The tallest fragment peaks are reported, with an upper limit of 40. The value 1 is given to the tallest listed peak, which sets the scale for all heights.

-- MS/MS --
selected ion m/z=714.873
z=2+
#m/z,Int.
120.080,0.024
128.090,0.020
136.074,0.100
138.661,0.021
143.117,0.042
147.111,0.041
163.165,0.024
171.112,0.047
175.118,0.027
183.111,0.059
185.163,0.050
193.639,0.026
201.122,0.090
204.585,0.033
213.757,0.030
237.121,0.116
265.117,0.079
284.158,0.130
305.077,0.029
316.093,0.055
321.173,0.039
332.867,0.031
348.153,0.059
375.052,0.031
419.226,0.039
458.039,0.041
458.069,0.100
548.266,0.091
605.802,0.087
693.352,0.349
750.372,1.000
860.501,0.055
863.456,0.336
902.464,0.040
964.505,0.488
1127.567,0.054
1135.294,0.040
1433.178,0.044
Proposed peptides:
#1 ISTYTIGPFQSSK (confidence 99%)
Modified residues: none
Formula: C65H101N15O21
Matched intensity: 80%
Bond coverage: 8 of 12
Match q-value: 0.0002
Precursor neutral mass: 1427.731 Da
Annotated peaks:
y1 147.111
y3 321.173
y6 693.352
y7 750.372
y8 863.456
y9 964.505
y10 1127.567
b2 201.122
y11-H2O++ 605.802
b2-H2O 183.111
b3-H2O 284.158
b5-H2O 548.266
int IG-CO 143.117
int IG 171.112
int TY-CO 237.121
int TY 265.117
imm F 120.080
imm Y 136.074

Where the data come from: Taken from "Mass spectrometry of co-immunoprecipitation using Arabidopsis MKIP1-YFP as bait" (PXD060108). organism=Arabidopsis thaliana. Sample conditions: strain: Col-0; extract: anti-YFP co-immunoprecipitate. Digest: trypsin. MS/MS acquired on Q Exactive. Peaks come from MaxQuant's processed lists, in which most multiply charged fragments are given as 1+.